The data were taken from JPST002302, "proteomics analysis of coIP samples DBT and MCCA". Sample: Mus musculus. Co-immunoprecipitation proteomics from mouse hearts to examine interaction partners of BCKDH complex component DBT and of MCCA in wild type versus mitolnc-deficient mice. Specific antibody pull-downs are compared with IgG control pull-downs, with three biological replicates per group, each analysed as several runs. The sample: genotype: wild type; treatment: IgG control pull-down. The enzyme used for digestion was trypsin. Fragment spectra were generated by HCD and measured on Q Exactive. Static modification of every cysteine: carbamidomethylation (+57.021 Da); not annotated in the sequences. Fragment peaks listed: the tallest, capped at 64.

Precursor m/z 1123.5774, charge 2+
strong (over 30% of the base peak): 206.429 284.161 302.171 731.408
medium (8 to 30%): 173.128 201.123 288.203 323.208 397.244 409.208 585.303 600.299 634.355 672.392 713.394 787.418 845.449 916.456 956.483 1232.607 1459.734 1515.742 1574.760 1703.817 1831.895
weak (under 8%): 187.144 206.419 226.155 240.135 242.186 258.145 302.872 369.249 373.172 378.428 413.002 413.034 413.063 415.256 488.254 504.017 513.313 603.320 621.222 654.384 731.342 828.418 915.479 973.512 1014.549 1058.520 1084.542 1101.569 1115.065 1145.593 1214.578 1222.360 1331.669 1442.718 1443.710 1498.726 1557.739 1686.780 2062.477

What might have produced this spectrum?
1. TVTIKEDQVMQQNPPKFDK	99%

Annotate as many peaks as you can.
y3 409.208 | y5 634.355 | y6 731.408 | y7 845.449 | y8 973.512 | y9 1101.569 | y10 1232.607 | y11 1331.669 | y12 1459.734 | y13 1574.760 | y14 1703.817 | y15 1831.895 | y15++ 916.456 | b2 201.123 | b3 302.171 | b4 415.256 | b6 672.392 | b7 787.418 | b8 915.479 | b9 1014.549 | b10 1145.593 | b13 1515.742 | y6-H2O 713.394 | y7-NH3 828.418 | y8-NH3 956.483 | y9-NH3 1084.542 | y12-NH3 1442.718 | y13-NH3 1557.739 | y14-NH3 1686.780 | b3-H2O 284.161 | b4-H2O 397.244 | b6-H2O 654.384 | b13-NH3 1498.726 | a2 173.128 | p-NH3++ 1115.065 | PK internal 226.155 | KE-H2O internal 240.135 | IK internal 242.186 | KE internal 258.145 | PPK internal 323.208 | KED internal 373.172 | PKFD internal 488.254 | PPKFD internal 585.303 | y12-NH3 iso1 1443.710

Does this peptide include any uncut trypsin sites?
2 in total, after K5 and K16.

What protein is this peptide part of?
Myosin-6 (Myh6, Q02566), residues 68 to 86.